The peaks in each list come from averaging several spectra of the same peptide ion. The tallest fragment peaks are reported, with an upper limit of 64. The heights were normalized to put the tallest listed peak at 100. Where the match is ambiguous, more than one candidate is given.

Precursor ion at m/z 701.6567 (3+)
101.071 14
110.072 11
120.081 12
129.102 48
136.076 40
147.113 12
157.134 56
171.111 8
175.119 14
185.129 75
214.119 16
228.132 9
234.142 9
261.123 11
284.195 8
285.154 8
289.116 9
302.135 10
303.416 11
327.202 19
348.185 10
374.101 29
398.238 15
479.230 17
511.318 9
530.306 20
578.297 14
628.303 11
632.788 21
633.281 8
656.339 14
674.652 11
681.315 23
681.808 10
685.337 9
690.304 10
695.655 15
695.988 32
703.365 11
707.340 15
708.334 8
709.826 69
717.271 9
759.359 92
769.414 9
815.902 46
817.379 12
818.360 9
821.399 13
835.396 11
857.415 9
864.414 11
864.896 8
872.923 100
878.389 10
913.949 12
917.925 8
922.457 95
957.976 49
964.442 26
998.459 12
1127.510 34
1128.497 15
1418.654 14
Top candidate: QDM[Oxidation]AC[Carbamidomethyl]LLKEYQEVMNSK
How sure: 0.99
Mods: oxidation on M3 and carbamidomethylation on C5 | Calculated monoisotopic mass: 2101.9482 Da | Matched intensity: 29% | Backbone bonds with an ion: 11 of 16 | Residues the ladder does not order: Q1-A4, C5-L7
Identified fragments: a1 at 101.071, y1-H2O at 129.102, Y immonium at 136.076, y1 at 147.113, y2 at 234.142, y3 at 348.185, b3-NH3 at 374.101, y4 at 479.230, y5 at 578.297, y10^2+ at 628.303, y6-NH3 at 690.304, precursor-H2O^3+ at 695.655, precursor-NH3^3+ at 695.988, y6 at 707.340, y6 isotope at 708.334, b6-H2O at 717.271, y7-H2O at 817.379, y13^2+ at 821.399, y7 at 835.396, b14^2+ at 878.389, y8 at 998.459, y9 at 1127.510, y9 isotope at 1128.497

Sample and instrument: The sample was obtained from Escherichia coli. Fragmented by HCD.